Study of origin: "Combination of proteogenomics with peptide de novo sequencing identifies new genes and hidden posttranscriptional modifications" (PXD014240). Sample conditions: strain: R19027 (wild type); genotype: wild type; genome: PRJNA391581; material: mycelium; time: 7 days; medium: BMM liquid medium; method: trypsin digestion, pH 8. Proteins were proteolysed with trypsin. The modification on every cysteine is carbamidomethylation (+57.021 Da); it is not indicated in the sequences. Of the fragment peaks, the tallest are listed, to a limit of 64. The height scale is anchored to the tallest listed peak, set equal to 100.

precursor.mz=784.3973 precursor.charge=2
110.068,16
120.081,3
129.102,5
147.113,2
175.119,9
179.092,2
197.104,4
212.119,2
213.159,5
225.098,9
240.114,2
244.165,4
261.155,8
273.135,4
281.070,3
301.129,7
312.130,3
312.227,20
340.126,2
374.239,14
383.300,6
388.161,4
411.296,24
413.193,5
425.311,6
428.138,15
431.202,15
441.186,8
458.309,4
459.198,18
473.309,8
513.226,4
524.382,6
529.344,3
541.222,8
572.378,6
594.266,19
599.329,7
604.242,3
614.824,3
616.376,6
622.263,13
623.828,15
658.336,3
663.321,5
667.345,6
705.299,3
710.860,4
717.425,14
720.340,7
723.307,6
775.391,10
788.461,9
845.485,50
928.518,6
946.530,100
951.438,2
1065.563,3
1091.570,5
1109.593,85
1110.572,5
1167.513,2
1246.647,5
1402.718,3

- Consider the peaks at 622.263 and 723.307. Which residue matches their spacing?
  Here the gap is 101.044, a match for threonine (T) with its residue mass of 101.048.

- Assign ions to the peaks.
  175.119 = y1, 458.309 = y4, 529.344 = y5, 616.376 = y6, 717.425 = y7, 788.461 = y8, 845.485 = y9, 946.530 = y10, 1109.593 = y11, 1246.647 = y12, 623.828 = y12(2+), 667.345 = y13(2+), 710.860 = y14(2+), 459.198 = b4, 622.263 = b5, 723.307 = b6, 1167.513 = b12, 928.518 = y10-H2O, 1091.570 = y11-H2O, 614.824 = y12-H2O(2+), 658.336 = y13-H2O(2+), 1402.718 = y14-H2O, 441.186 = b4-H2O, 705.299 = b6-H2O, 431.202 = a4, 594.266 = a5, 775.391 = prec-H2O(2+), 197.104 = int(SH-CO), 225.098 = int(SH), 273.135 = int(HY-CO), 301.129 = int(HY), 312.130 = int(SSH), 388.161 = int(SHY), 120.081 = F immonium

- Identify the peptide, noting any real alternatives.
    FSSHYTGATSAGLIR (high)

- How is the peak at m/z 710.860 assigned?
  It is y14(2+) at m/z 710.860: the last 14 residues (SSHYTGATSAGLIR), charge 2+.

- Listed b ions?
  b4, b5, b6 and b12.

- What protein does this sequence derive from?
  N,O-diacetylmuramidase (SMACR_01381, A0A8S8ZY74), residues 61 to 75.

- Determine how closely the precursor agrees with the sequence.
  The computed m/z is 784.3968; the error is therefore +0.6 ppm.